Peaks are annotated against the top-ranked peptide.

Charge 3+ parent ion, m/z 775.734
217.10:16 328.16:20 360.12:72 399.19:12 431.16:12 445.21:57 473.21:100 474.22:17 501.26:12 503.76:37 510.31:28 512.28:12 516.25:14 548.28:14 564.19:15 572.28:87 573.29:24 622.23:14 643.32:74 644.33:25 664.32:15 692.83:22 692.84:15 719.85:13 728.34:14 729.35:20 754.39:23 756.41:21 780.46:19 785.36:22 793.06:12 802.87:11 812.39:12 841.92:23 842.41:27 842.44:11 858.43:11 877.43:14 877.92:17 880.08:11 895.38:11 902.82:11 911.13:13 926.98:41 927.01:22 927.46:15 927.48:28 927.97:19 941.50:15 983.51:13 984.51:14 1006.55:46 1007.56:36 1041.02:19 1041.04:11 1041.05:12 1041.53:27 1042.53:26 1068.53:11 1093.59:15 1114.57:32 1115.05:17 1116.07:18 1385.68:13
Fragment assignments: {"y4": 510.31, "y7": 780.46, "y9": 1006.55, "y9(2+)": 503.76, "y10": 1093.59, "y12(2+)": 664.32, "y13(2+)": 692.83, "y14(2+)": 728.34, "y15(2+)": 785.36, "y16(2+)": 841.92, "y17(2+)": 877.92, "y18(2+)": 926.98, "y19(2+)": 983.51, "y20(2+)": 1041.53, "y21(2+)": 1114.57, "b3": 360.12, "b4": 473.21, "b5": 572.28, "b6": 643.32, "b7": 756.41, "b9": 941.50, "b11-NH3": 1068.53, "a2": 217.10, "a4": 445.21, "b4+i": 474.22, "b5+i": 573.29, "b6+i": 644.33, "y9+i": 1007.56}
Best candidate: PFDIVAINAGSM(ox)SPEQAAHLLK (confidence 99%)
Modifications: oxidation on M12 | Chemical formula: C103H165N27O32S | Explained intensity: 63% | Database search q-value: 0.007 | Measured neutral mass: 2324.180 Da | Residues whose order the peaks leave open: S11-M12, P14-E15, Q16-A18, H19-K22

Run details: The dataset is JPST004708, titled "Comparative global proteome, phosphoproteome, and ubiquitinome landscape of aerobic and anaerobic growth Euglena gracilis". In terms of species, the sample is from Euglena gracilis. Sample details: strain: NIES-48; material: cells; treatment: anaerobic (sealed, dark, no shaking, 2 days); medium: nitrogen-free modified Cramer-Myers medium pH 3.5; extract: K-epsilon-GG ubiquitin remnant peptide enrichment; method: timsTOF HT, 60 min gradient, DDA. The proteins underwent trypsin digestion. Fragment masses are of low resolution, good to about 0.5 m/z.